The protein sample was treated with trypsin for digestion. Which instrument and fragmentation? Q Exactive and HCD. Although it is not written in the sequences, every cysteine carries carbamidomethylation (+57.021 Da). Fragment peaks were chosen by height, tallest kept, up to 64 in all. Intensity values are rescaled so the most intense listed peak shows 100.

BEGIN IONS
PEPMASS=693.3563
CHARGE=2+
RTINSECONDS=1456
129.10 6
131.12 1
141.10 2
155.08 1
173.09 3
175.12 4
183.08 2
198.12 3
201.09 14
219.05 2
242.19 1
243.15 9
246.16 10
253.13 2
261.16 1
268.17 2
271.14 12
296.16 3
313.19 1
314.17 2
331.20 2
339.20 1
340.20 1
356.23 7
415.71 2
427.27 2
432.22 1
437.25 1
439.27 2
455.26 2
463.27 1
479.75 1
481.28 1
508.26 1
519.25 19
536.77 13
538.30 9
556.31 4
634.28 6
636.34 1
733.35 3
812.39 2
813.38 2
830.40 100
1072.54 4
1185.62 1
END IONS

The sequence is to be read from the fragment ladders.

Precursor neutral mass is 1384.698 Da (m/z 693.3563, charge state 2+).

Reading the y ions from the C-terminus, with water plus a proton (19.018) as the start:
y1 175.12: +156.10 = R
y2 246.16: +71.04 = A
y? 432.22: +186.06 = possibly W, or A + D, or E + G (order not shown)
y? 519.25: +87.03 = S
y? 634.28: +115.03 = D
y? 733.35: +99.07 = V
y? 830.40: +97.05 = P
y? 1072.54: +242.14 = possibly E + L/I, or K + N (order not shown)
y? 1185.62: +113.08 = L/I
From the final y ion to the full peptide (MH+): 200.09 = possibly A + E (order not shown)

For the b series, read from the N-terminus and start from a proton (1.007):
b2 201.09: +200.08 = possibly A + E (order not shown)
b3 314.17: +113.08 = L/I
b? 556.31: +242.14 = possibly E + L/I, or K + N (order not shown)

That gives [200.08]L[242.14]PVDS[186.06]AR; these steps do not settle the rest. Any L could be I.

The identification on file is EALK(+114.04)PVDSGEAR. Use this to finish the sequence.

EA accounts for the 200.08 gap (calc. 200.080).
K(+114.04) accounts for the 242.14 gap (calc. 242.138).
GE accounts for the 186.06 gap (calc. 186.064).
The whole peptide comes to 1384.695 Da, against 1384.698 measured.

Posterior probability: 0.99
Peak assignments: 173.09 a2, 175.12 y1, 183.08 b2-H2O, 201.09 b2, 246.16 y2, 296.16 b3-H2O, 314.17 b3, 340.20 internal-K(+114.04)P, 356.23 internal-LK(+114.04), 415.71 y8^2, 427.27 internal-ALK(+114.04), 432.22 y4, 439.27 internal-K(+114.04)PV, 519.25 y5, 536.77 y9^2, 538.30 b4-H2O, 556.31 b4, 634.28 y6, 636.34 b5-NH3, 733.35 y7, 812.39 y8-H2O, 813.38 y8-NH3, 830.40 y8, 1072.54 y9, 1185.62 y10